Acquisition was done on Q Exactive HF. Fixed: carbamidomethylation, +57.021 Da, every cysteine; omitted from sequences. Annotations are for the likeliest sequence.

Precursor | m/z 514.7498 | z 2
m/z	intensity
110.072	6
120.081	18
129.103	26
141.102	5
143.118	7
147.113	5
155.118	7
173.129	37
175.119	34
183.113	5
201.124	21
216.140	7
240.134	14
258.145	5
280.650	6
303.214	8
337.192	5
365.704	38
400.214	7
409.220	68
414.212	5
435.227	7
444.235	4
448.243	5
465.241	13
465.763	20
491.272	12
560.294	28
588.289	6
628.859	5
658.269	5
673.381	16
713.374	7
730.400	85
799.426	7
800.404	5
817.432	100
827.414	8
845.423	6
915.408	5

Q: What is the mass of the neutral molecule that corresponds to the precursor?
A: The expression (m/z − 1.00728) × 2 evaluates to 1027.485 Da.

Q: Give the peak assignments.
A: 175.119 is y1 +R; 303.214 is y2 +K; 915.408 is y7; 201.124 is b2 +LS; 730.400 is y6-H3PO4; 365.704 is y6-H3PO4++; 817.432 is y7-H3PO4; 409.220 is y7-H3PO4++; 183.113 is b2-H2O; 173.129 is a2; 465.763 is prec-H3PO4++; 120.081 is F immonium

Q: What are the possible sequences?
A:
- LSS(+79.97)NFPKR 99%

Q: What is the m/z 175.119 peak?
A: The peak at m/z 175.119 is y1: the last residue (R), charge 1+.

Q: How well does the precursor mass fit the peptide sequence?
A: The deviation from the calculated m/z of 514.7499 is -0.1 ppm.